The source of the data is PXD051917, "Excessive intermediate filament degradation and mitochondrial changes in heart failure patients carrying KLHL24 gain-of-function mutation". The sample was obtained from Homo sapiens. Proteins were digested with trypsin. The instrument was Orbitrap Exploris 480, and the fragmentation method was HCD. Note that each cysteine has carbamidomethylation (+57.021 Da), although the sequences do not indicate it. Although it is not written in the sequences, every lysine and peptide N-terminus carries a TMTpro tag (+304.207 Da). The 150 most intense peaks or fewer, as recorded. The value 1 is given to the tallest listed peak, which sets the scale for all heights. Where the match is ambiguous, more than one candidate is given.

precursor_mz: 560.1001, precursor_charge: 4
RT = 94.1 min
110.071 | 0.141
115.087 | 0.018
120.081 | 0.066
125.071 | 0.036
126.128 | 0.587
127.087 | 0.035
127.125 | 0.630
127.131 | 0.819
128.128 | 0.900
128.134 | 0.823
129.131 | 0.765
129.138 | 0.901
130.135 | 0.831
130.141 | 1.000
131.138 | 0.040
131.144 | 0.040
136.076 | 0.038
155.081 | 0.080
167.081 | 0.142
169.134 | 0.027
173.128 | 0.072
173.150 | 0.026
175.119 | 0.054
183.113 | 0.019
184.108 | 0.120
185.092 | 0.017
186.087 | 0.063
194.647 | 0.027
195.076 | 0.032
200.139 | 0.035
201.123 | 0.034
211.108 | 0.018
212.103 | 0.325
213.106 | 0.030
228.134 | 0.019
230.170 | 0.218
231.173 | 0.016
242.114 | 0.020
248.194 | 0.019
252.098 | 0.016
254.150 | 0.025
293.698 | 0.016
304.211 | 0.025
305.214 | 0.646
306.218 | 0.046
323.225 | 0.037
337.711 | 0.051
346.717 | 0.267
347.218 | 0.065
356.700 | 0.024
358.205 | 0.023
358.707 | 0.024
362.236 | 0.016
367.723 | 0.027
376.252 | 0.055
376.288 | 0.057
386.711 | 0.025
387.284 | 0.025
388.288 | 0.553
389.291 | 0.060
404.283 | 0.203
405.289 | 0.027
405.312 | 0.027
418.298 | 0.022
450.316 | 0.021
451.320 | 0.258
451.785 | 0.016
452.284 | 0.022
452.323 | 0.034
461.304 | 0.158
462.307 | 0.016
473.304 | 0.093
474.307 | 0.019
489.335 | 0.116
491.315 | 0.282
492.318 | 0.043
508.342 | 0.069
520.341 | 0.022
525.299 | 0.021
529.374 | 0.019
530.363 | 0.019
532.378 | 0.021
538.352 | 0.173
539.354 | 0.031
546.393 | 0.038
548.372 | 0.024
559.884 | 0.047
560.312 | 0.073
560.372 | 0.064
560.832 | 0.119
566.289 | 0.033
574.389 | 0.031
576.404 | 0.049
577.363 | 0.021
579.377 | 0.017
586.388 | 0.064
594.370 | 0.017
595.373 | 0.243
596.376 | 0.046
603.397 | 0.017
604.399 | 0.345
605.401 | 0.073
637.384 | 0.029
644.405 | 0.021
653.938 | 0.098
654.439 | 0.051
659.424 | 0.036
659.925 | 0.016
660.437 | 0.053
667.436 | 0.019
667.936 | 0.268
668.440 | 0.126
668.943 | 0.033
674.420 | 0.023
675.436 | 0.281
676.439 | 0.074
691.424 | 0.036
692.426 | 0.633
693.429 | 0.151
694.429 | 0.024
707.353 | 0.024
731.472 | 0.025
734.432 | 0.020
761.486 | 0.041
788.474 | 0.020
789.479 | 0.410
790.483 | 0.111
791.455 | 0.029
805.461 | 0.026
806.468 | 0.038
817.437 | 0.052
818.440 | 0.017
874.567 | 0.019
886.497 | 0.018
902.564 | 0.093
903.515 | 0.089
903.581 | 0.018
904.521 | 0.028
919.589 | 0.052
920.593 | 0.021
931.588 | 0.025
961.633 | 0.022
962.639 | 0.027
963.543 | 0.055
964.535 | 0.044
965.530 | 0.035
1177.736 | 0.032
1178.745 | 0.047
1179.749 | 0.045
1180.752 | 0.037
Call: VSLANLKPNPGSK (confident)
Mods: only the fixed ones
Mass error: -0.5 ppm
Matched intensity: 79%
Protein: Large ribosomal subunit protein uL15m (MRPL15, Q9P015)
Neutral mass: 2236.371 Da
Stretches of unproven order: none
Explained peaks: tag reporter 126.128, int. PG-CO 127.087, tag reporter 127.125, tag reporter 127.131, tag reporter 128.128, tag reporter 128.134, tag reporter 129.131, tag reporter 129.138, tag reporter 130.135, tag reporter 130.141, tag reporter 131.138, tag reporter 131.144, int. PG 155.081, int. SL-CO 173.128, int. SL-H2O 183.113, int. PN-CO 184.108, int. AN 186.087, int. NL-CO 200.139, int. SL 201.123, int. PN 212.103, int. PN 13C 213.106, int. NL 228.134, int. PGS 242.114, tag ion 305.214, tag ion 13C 306.218, y(4)-H2O^2+ 337.711, y(4)^2+ 346.717, y(4)^2+ 13C 347.218, a(1) 376.288, b(1) 404.283, b(1) 13C 405.289, y(1) 451.320, y(1) 13C 452.323, b(2)-H2O 473.304, b(2)-H2O 13C 474.307, b(2) 491.315, b(2) 13C 492.318, y(2)-H2O 520.341, int. KP 530.363, y(2) 538.352, y(2) 13C 539.354, int. LK 546.393, a(3) 576.404, y(3)-H2O 577.363, b(3)-H2O 586.388, y(3) 595.373, y(3) 13C 596.376, b(3) 604.399, b(3) 13C 605.401, int. KPN 644.405, b(7)-NH3^2+ 659.424, b(7)-NH3^2+ 13C 659.925, int. NLK 660.437, b(7)^2+ 667.936, b(7)^2+ 13C 668.440, b(7)^2+ 13C2 668.943, y(4)-H2O 674.420, b(4) 675.436, b(4) 13C 676.439, y(4) 692.426, y(4) 13C 693.429, y(4) 13C2 694.429, int. ANLK 731.472, a(5) 761.486, b(5) 789.479, b(5) 13C 790.483, y(5) 806.468, a(6) 874.567, y(6)-NH3 886.497, b(6) 902.564, y(6) 903.515, y(6) 13C 904.521